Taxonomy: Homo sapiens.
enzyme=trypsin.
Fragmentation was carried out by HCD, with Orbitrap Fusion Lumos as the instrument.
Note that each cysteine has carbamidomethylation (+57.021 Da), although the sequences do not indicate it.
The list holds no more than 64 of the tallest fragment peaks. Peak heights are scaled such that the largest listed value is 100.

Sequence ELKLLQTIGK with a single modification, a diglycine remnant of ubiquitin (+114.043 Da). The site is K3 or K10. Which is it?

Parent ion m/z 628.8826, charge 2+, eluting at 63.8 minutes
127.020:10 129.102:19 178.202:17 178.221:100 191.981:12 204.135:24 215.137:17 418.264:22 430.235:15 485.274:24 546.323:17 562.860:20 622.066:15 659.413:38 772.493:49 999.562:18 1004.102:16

The evidence from b3 at 485.274, y6 at 659.413 and y7 at 772.493 fits K3 and not K10. Site: K3. Peptide: ELK[GG]LLQTIGK.

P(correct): 99%
Labelled peaks: 772.493 = y7; 659.413 = y6; 485.274 = b3; 204.135 = y2; 418.264 = y4; 129.102 = y1-H2O; 215.137 = a2; 546.323 = y5